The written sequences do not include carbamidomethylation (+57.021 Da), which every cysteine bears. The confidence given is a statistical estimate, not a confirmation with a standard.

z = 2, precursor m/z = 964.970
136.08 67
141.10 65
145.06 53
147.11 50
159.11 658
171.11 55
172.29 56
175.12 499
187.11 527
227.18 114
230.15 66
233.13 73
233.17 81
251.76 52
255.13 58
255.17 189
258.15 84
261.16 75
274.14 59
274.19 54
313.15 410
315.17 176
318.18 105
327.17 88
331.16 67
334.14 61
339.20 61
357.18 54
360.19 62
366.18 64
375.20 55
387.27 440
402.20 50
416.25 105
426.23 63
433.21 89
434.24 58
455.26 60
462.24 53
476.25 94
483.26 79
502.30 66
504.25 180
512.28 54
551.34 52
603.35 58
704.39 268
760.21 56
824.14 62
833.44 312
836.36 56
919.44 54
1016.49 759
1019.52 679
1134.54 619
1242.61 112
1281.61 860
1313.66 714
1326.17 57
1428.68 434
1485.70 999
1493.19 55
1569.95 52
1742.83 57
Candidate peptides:
1) SVSGLGFFDWETTDLVR, confident
Mods: none | Chemical formula: C88H129N21O28 | Monoisotopic mass: 1927.9316 Da | Share of listed intensity explained: 65% | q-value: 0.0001 | Observed mass: 1927.925 Da | Order not fixed by the main ion series: S1-V2
Assignments: 175.12 is y1, 274.19 is y2, 387.27 is y3, 502.30 is y4, 603.35 is y5, 704.39 is y6, 833.44 is y7, 1019.52 is y8, 1134.54 is y9, 1281.61 is y10, 1428.68 is y11, 1485.70 is y12, 1742.83 is y15, 187.11 is b2, 274.14 is b3, 331.16 is b4, 313.15 is b4-18, 426.23 is b5-18, 483.26 is b6-18, 159.11 is a2, 145.06 is int. SG, 171.11 is int. GL, 258.15 is int. SGL, 315.17 is int. SGLG, 318.18 is int. LGF, 375.20 is int. GLGF

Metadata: Digest: trypsin. Instrument = Q Exactive.